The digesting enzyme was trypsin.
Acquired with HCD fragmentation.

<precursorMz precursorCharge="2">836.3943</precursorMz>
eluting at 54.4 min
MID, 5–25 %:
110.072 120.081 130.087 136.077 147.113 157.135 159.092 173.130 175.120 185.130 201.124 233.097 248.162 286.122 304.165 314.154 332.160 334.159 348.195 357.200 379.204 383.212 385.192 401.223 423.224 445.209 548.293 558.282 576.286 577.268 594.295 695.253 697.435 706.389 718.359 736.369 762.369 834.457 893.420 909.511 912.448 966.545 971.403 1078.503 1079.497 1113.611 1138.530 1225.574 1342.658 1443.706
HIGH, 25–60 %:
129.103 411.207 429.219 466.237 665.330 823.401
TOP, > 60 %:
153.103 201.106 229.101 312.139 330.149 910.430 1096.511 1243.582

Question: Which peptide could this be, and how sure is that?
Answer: PMTVFWSSAAQSMTK
Probability: 99%

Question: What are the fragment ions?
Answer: 147.113 = y1; 248.162 = y2; 379.204 = y3; 466.237 = y4; 594.295 = y5; 665.330 = y6; 736.369 = y7; 823.401 = y8; 910.430 = y9; 1096.511 = y10; 1243.582 = y11; 1342.658 = y12; 1443.706 = y13; 229.101 = b2; 330.149 = b3; 429.219 = b4; 576.286 = b5; 762.369 = b6; 1078.503 = b10; 129.103 = y1-H2O; 130.087 = y1-NH3; 577.268 = y5-NH3; 718.359 = y7-H2O; 1079.497 = y10-NH3; 1225.574 = y11-H2O; 312.139 = b3-H2O; 411.207 = b4-H2O; 558.282 = b5-H2O; 201.106 = a2; 401.223 = a4; 548.293 = a5; 173.130 = internal TV-CO; 201.124 = internal TV; 233.097 = internal MT; 334.159 = internal FW; 348.195 = internal TVF; 120.081 = imm. F; 159.092 = imm. W

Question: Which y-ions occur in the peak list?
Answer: y1, y2, y3, y4, y5, y6, y7, y8, y9, y10, y11, y12 and y13.

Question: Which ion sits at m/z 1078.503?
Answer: The identity of the m/z 1078.503 peak is b10: the first 10 residues (PMTVFWSSAA), charge 1+.

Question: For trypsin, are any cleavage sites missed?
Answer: Zero missed sites.